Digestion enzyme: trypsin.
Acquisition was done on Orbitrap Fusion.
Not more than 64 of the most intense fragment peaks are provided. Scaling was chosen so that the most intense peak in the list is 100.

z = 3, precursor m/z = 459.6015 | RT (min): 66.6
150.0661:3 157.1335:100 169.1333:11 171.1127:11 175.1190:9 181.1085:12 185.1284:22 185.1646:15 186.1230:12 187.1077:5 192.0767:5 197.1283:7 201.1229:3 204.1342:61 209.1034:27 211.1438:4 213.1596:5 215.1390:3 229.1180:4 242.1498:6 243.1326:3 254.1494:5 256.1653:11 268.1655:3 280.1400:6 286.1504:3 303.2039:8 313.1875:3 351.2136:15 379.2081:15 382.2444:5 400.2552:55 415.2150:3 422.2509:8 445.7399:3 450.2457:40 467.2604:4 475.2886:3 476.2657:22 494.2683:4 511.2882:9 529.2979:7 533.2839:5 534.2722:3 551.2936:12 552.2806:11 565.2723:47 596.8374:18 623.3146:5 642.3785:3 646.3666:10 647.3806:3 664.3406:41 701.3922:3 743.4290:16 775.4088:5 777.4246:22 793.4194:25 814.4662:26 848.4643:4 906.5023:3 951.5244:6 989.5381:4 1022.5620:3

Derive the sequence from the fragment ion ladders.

The neutral mass of the precursor (m/z 459.6015, 3+) is 1375.783 Da.

Here is the y series, read from the C-terminus and starting from water plus a proton (19.018):
y2 204.1342: +185.1164 = a gap that may be G + K (this step gives no order)
y3 303.2039: +99.0697 = V
y4 400.2552: +97.0513 = P
y5 529.2979: +129.0427 = E
y6 642.3785: +113.0806 = L/I
y7 743.4290: +101.0505 = T
y8 814.4662: +71.0372 = A
y9 951.5244: +137.0582 = H
y10 1022.5620: +71.0376 = A
The whole peptide (MH+) lies 354.23 above the last y ion, matching unidentified residues

Take a proton (1.007) as the start and read the b series from the N-terminus:
b2 185.1284: +184.1211 = a gap that may be A + L/I (this step gives no order)
b3 242.1498: +57.0214 = G

Between the cleavages of b 242.1498 and y 1022.5620, by the precursor mass: 113.09 = L/I

What the steps support is {184.1211}GLAHATLEPV{185.1164}; they leave the rest open. L stands for leucine or isoleucine, which have the same mass.

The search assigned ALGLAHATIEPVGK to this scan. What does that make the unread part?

Gap 184.1211 -> AL (184.121)
Gap 185.1164 -> GK (185.116)
The whole peptide comes to 1375.782 Da, against 1375.783 measured.

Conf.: 0.99
Peak assignments:
a2	157.1335
int(PV-CO)	169.1333
int(LG)	171.1127
int(AH-CO)	181.1085
b2	185.1284
y2-H2O	186.1230
y2-NH3	187.1077
int(PV)	197.1283
y2	204.1342
int(AH)	209.1034
int(TI)	215.1390
b3	242.1498
int(IE)	243.1326
int(PVG)	254.1494
int(AHA)	280.1400
y3	303.2039
int(GLAH)	379.2081
y4-H2O	382.2444
y4	400.2552
int(ATIE)	415.2150
y9-H2O(2+)	467.2604
y9(2+)	476.2657
y5-H2O	511.2882
y5	529.2979
y12(2+)	596.8374
y6	642.3785
y7	743.4290
y8	814.4662
y9	951.5244
y10	1022.5620